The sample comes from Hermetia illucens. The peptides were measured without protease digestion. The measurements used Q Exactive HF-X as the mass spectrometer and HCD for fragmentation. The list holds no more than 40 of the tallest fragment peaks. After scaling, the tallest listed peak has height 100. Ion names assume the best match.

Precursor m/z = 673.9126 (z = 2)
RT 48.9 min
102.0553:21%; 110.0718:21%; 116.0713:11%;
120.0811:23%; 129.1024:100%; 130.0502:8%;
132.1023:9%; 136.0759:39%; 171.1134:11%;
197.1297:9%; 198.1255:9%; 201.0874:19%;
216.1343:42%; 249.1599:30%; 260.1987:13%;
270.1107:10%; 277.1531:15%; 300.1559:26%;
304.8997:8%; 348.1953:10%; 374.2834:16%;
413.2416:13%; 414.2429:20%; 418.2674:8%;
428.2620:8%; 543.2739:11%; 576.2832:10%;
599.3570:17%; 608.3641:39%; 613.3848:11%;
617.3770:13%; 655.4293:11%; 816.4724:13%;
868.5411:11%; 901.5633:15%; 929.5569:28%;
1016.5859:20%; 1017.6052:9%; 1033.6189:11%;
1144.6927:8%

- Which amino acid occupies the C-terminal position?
  It is leucine or isoleucine (L/I).

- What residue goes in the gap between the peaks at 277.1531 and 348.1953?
  They sit 71.0422 apart, and that matches alanine (A) (residue mass 71.0371).

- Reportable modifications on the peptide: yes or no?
  None to report.

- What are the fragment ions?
  132.1023 is y1+, 418.2674 is y4+, 277.1531 is b2+, 348.1953 is b3+, 617.3770 is b5+, 816.4724 is b7+, 929.5569 is b8+, 1016.5859 is b9+, 1144.6927 is b10+, 608.3641 is b11++, 868.5411 is y8-H2O+, 599.3570 is b5-H2O+, 249.1599 is a2+, 901.5633 is a8+, 136.0759 is imm(Y)

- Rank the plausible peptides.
  1) IYAIRQAISKAL (prob. 99%)

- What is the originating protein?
  Small ribosomal subunit protein uS9 (HERILL_LOCUS9348, A0A7R8UTT0), residues 82 to 93.